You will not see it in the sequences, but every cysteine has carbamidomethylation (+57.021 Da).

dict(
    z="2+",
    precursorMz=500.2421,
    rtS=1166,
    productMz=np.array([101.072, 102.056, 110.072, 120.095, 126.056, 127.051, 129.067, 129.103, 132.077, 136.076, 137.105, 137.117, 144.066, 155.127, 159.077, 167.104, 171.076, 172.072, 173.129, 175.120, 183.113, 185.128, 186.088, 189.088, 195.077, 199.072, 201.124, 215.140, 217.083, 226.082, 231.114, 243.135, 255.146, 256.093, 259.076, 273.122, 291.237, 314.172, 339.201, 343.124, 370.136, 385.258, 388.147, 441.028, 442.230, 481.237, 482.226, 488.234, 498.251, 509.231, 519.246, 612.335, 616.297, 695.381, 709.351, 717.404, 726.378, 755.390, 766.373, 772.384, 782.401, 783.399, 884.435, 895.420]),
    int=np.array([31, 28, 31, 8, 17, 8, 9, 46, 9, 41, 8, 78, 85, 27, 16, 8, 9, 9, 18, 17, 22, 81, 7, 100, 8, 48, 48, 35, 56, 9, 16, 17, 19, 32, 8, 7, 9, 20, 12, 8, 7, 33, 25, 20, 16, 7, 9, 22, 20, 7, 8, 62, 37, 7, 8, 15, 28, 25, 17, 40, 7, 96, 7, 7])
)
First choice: DTGNIGQER(+10)
How sure: high
Also possible: n/a
Molecular formula: C32[13C]6H64N10[15N]4O17
Precursor mass error: +4.0 ppm
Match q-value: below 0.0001
From protein: Spectrin beta chain, non-erythrocytic 1 (SPTBN1, Q01082)
Order taken from the database: D1-T2, I5-G6
Labelled peaks: {"189.088": "a_2", "783.399": "y_7", "185.128": "y_1", "612.335": "y_5", "217.083": "b_2", "199.072": "b_2-H2O", "256.093": "b_3-H2O", "101.072": "Imm-Q", "726.378": "y_6", "102.056": "Imm-E", "388.147": "b_4", "314.172": "y_2", "766.373": "y_7-NH3", "442.230": "y_3", "482.226": "y_4-NH3", "709.351": "y_6-NH3", "370.136": "b_4-H2O", "481.237": "y_4-H2O", "273.122": "int(TGN)"}

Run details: The study looks for host proteins near annexin A3 (ANXA3) in hepatitis C virus-infected hepatoma cells, using BioID2 proximity labeling with SILAC quantification. ANXA3-BioID2 or BioID2-only cells, HCV-infected or uninfected, were biotin-labeled. Proteolysis was carried out with trypsin. Recorded with HCD fragmentation (instrument: Q Exactive).